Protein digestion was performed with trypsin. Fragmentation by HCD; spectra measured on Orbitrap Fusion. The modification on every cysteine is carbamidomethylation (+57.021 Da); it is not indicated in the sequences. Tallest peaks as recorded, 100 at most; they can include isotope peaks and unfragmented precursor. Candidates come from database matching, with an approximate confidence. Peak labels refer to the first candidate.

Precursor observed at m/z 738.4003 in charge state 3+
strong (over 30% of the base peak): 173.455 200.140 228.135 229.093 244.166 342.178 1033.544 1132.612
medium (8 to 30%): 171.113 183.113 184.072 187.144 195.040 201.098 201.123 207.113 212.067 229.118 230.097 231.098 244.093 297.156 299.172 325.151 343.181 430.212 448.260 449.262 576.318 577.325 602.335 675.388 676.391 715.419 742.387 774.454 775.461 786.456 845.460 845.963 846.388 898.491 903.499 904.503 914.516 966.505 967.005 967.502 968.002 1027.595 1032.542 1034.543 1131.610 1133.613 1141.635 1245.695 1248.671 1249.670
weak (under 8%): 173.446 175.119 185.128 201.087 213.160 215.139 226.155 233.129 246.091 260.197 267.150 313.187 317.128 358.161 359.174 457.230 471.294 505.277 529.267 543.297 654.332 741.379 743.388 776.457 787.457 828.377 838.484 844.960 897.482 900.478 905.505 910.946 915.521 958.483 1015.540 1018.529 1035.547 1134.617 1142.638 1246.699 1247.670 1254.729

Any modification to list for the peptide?
The answer is no.

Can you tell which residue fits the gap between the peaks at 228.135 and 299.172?
Observed difference: 71.037. Matching residue: alanine (A). Residue mass: 71.037.

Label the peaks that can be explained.
y(2) 244.17, y(4) 471.29, y(5) 602.34, y(6) 715.42, y(7) 786.46, y(8) 914.52, y(9) 1027.60, y(10) 1141.64, y(11) 1254.73, b(2) 228.14, b(3) 299.17, b(5) 529.27, b(8) 846.39, y(2)-H2O 226.16, y(8)-NH3 897.48, b(8)-H2O 828.38, a(2) 200.14, int(LQA) 313.19, int(IMN) 359.17, int(AIMN) 430.21, y(7) isotope 787.46, y(8) isotope 915.52, y(10) isotope 1142.64

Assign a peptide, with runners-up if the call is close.
NIAETSTEIINLQAIMNLPK
Chance of being right: 0.99
Alternatives: n/a

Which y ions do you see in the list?
y2, y4, y5, y6, y7, y8, y9, y10 and y11.

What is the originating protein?
Fructose-1,6-bisphosphatase class 3 (fbp, Q8RFB5), residues 17 to 36.

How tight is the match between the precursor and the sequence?
The calculated value is m/z 738.3997, and the resulting error is +0.8 ppm.